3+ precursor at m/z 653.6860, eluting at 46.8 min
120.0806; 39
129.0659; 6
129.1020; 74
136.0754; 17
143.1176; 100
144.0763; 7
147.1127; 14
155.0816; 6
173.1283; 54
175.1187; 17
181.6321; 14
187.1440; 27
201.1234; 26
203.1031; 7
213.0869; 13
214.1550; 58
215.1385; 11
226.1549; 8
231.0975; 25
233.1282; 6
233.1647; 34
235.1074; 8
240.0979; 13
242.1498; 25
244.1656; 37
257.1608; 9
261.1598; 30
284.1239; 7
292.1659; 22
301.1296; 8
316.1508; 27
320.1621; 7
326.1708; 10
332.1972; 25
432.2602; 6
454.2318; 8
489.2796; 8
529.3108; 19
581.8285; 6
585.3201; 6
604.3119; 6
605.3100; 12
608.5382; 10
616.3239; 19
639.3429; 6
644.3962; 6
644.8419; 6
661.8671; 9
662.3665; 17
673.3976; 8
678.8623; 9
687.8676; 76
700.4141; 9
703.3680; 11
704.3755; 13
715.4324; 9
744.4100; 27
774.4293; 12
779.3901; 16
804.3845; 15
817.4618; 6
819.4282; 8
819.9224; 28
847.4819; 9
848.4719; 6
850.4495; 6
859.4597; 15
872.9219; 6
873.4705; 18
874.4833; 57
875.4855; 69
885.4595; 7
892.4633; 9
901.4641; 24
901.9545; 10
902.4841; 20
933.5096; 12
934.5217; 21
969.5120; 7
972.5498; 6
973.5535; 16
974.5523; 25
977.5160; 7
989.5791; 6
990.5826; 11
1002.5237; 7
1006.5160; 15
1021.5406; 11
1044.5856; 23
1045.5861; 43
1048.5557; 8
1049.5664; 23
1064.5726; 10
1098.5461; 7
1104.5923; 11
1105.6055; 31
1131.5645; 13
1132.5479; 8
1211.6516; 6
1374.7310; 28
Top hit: (+57.02)-LATELPDLFQTAKTEPK, likely, 65%; alternatively something unlisted, unlikely, 35%
Peak annotations: immonium F (120.0806); y1-H2O (129.1020); a1 (143.1176); y1 (147.1127); a2 (214.1550); y2-H2O (226.1549); b2 (242.1498); y2 (244.1656); internal LPD (326.1708); b4-H2O (454.2318); y10++ (581.8285); b5 (585.3201); y11++ (639.3429); y6 (673.3976); y12-H2O++ (678.8623); y12++ (687.8676); y13++ (744.4100); y7 (774.4293); b7-H2O (779.3901); y15-H2O++ (850.4495); y15++ (859.4597); y8-NH3 (885.4595); y8 (902.4841); y9 (1049.5664); y12 (1374.7310)

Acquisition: Sample: Mus musculus. Recorded for this sample: material: keratinocytes; genotype: Cre-inducible TurboID-MAP3K1 transgenic. The proteins had been digested by trypsin. Peptides were fragmented with HCD and the spectra were recorded on Orbitrap Eclipse.